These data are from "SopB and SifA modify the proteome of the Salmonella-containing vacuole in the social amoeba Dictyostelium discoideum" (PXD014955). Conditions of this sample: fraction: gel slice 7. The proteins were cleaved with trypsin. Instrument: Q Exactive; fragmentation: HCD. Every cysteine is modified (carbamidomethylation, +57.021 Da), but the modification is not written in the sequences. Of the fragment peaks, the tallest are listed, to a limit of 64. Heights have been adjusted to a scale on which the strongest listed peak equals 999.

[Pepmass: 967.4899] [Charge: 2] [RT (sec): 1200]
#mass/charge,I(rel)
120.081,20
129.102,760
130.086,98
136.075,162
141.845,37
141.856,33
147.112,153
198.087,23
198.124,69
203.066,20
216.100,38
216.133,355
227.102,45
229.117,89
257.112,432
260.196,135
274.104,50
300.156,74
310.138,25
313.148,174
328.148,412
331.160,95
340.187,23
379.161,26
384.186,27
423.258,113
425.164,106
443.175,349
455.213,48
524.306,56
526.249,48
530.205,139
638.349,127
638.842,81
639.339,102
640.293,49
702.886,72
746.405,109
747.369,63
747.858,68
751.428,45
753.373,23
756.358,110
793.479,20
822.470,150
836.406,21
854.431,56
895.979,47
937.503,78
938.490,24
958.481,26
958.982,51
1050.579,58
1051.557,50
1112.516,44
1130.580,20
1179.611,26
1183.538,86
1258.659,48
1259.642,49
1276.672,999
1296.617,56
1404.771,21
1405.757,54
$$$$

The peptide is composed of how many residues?
Residues: 17.

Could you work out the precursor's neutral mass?
It comes to 1932.965 Da, via (m/z − 1.00728) × 2.

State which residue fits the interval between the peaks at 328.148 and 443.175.
That is a gap of 115.027, so it matches aspartate (D) (residue mass 115.027).

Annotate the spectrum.
y1 (147.112), y2 (260.196), y3 (423.258), y4 (524.306), y5 (638.349), y6 (751.428), y7 (822.470), y8 (937.503), y9 (1050.579), y10 (1179.611), y11 (1276.672), y11++ (638.842), y12 (1404.771), y12++ (702.886), y13++ (746.405), y16++ (895.979), b2 (257.112), b3 (328.148), b4 (443.175), b5 (530.205), b10 (1112.516), b11 (1183.538), b12 (1296.617), b14++ (756.358), y1-H2O (129.102), y1-NH3 (130.086), y11-H2O (1258.659), y11-NH3 (1259.642), b3-H2O (310.138), b4-H2O (425.164), b6-H2O (640.293), b14-NH3++ (747.858), a2 (229.117), a3 (300.156), precursor-H2O++ (958.481), precursor-NH3++ (958.982), int(SK-H2O) (198.124), int(DS) (203.066), int(SK) (216.133), int(PE) (227.102), int(ADS) (274.104), int(DSK-H2O) (313.148), int(DSK) (331.160), int(PEL) (340.187), int(NTY) (379.161), int(PELD) (455.213), int(PELDA) (526.249), Y immonium (136.075), y11++ iso1 (639.339)

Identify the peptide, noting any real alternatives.
[+27.9949]-DLADSKPELDALNTYLK - 0.90

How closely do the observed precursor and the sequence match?
A theoretical m/z of 967.4913 puts the error at -1.4 ppm.

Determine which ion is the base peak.
The signal at m/z 1276.672 corresponds to y11, namely the last 11 residues (PELDALNTYLK), charge 1+.

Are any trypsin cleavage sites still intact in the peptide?
None were missed.

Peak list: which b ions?
b2, b3, b4, b5, b10, b11, b12 and b14.